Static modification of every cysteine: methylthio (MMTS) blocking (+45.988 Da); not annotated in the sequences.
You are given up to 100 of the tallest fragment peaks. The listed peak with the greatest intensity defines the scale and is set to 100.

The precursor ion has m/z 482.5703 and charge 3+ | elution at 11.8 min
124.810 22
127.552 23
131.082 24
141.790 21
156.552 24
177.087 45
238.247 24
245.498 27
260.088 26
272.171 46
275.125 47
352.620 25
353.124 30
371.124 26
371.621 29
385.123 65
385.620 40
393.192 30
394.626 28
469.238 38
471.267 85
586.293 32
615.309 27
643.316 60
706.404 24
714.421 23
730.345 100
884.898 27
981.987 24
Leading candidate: KATANETSGDAQPR (prob. 90%)
Modifications: none
Precursor mass error: -1.1 ppm
Explained intensity: 43%
Cleavages seen: 6 of 13
Residues the ladder does not order: K1-E6, A11-Q12, P13-R14
Peaks accounted for:
260.09  internal-SGD
272.17  y2
393.19  b8-18(2+)
469.24  b5-17
471.27  y4
586.29  y5
615.31  b6
643.32  y6
730.35  y7

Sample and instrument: Sample species: Marchantia polymorpha. For digestion, trypsin was used. Note that the data were acquired on Orbitrap Exploris 480 with HCD fragmentation.